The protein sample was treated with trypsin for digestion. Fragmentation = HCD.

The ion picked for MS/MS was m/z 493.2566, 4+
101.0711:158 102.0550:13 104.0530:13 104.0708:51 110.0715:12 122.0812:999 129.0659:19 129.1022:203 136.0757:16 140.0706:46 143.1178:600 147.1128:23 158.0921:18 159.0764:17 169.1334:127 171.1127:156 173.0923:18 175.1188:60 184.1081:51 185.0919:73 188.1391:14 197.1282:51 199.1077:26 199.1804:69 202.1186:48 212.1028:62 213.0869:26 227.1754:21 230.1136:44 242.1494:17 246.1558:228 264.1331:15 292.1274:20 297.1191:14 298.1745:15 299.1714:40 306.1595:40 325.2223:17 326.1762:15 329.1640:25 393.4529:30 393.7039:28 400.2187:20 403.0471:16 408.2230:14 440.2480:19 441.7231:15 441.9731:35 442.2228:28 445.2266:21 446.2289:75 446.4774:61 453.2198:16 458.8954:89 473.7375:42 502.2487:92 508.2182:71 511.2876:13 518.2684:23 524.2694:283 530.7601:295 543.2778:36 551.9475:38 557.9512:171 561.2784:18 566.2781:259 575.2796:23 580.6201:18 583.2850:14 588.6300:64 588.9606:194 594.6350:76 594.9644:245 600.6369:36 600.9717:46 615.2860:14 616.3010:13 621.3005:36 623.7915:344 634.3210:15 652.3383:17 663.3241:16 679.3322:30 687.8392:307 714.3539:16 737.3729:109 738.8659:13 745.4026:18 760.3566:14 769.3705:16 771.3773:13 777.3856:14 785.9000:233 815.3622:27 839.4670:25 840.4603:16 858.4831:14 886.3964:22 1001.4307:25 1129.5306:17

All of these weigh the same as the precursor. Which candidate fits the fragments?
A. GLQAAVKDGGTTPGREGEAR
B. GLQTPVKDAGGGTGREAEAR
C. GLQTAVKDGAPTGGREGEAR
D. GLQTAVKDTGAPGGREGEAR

B. The b and y ions that match come to 7 for A, 20 for B, 9 for C and 9 for D.

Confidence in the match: confident
Matched peaks: 175.1188 y1; 246.1558 y2; 575.2796 y5; 445.2266 y8^2+; 473.7375 y9^2+; 502.2487 y10^2+; 530.7601 y11^2+; 566.2781 y12^2+; 623.7915 y13^2+; 687.8392 y14^2+; 458.8954 y14^3+; 737.3729 y15^2+; 785.9000 y16^2+; 524.2694 y16^3+; 557.9512 y17^3+; 600.6369 y18^3+; 171.1127 b2; 299.1714 b3; 400.2187 b4; 839.4670 b8; 158.0921 y1-NH3; 714.3539 y6-NH3; 771.3773 y7-NH3; 679.3322 y14-NH3^2+; 777.3856 y16-NH3^2+; 143.1178 a2; 129.0659 int(AG); 159.0764 int(GT); 169.1334 int(PV-CO); 197.1282 int(PV); 199.1077 int(TP); 202.1186 int(QT-CO); 212.1028 int(QT-H2O); 230.1136 int(QT); 242.1494 int(LQ); 298.1745 int(TPV); 325.2223 int(PVK); 440.2480 int(LQTP); 511.2876 int(PVKDA); 101.0711 immonium Q; 102.0550 immonium E; 600.9717 y18^3+ isotope